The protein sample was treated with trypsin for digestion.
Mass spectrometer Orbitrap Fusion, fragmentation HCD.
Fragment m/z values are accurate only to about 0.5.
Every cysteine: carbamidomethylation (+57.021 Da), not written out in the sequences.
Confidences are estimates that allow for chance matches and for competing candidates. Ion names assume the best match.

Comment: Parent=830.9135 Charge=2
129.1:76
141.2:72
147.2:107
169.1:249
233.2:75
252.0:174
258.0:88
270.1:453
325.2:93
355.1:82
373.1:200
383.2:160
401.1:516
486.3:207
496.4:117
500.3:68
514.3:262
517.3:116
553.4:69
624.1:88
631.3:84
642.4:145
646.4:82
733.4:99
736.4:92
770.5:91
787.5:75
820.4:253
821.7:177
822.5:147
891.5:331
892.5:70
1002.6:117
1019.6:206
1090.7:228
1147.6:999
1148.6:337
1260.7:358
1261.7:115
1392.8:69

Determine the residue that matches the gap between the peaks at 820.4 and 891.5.
Gap of 71.1 observed, consistent with residue mass 71.0 for alanine (A).

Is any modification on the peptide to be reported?
No, none to report.

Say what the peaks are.
y1+ at 147.2, y4+ at 517.3, y5+ at 646.4, y6+ at 733.4, y7+ at 820.4, y8+ at 891.5, y9+ at 1019.6, y10+ at 1090.7, y11+ at 1147.6, y12+ at 1260.7, b2+ at 169.1, b3+ at 270.1, b4+ at 401.1, b5+ at 514.3, b7+ at 642.4, b8+ at 770.5, y1-H2O+ at 129.1, y4-NH3+ at 500.3, y9-NH3+ at 1002.6, b3-H2O+ at 252.0, b4-H2O+ at 383.2, b5-H2O+ at 496.4, b6-H2O+ at 553.4, a2+ at 141.2, a5+ at 486.3, parent-H2O++ at 821.7, y8+ M+1 at 892.5, y11+ M+1 at 1148.6, y12+ M+1 at 1261.7

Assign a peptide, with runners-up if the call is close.
PATMIGAQASSEQLEK (0.99)

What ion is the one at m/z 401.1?
The peak at m/z 401.1 belongs to b4+, i.e. the first 4 residues (PATM), charge 1+.

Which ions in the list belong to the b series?
b2, b3, b4, b5, b7 and b8.